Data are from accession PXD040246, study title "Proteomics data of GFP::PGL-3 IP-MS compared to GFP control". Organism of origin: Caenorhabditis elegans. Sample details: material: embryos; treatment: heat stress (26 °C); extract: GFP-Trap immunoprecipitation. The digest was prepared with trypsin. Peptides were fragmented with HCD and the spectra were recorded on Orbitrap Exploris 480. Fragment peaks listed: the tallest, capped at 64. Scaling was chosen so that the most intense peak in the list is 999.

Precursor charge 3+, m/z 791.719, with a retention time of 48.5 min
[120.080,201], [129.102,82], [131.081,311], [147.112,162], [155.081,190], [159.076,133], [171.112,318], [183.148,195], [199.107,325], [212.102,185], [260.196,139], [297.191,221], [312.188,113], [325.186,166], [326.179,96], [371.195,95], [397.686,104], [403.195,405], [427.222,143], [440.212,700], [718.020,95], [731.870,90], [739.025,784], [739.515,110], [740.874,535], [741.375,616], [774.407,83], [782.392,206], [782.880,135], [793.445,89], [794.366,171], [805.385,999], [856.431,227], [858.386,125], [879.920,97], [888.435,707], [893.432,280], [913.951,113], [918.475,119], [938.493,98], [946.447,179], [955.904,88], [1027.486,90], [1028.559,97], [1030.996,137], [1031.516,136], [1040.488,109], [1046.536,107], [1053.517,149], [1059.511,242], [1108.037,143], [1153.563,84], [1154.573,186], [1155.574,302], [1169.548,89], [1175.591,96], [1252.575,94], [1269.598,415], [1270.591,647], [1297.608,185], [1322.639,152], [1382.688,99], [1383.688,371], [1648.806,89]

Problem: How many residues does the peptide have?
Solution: Residue count: 21.

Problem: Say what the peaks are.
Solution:
147.112 y(1)
805.385 y(6)
403.195 y(6)²⁺
918.475 y(7)
1046.536 y(8)
1175.591 y(9)
1322.639 y(10)
888.435 y(14)²⁺
1030.996 y(17)²⁺
1059.511 y(18)²⁺
1108.037 y(19)²⁺
739.025 y(19)³⁺
159.076 b(2)
129.102 y(1)-H2O
371.195 y(6)-CH4SO²⁺
856.431 y(14)-CH4SO²⁺
879.920 y(14)-NH3²⁺
1648.806 b(16)-NH3
131.081 a(2)
212.102 int(PGG)
325.186 int(PGGI)
440.212 int(PGGID)
120.080 imm F

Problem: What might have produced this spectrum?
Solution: SAPGGIDPQEVFEQLPEEM[Oxidation]RK (very high, 99%)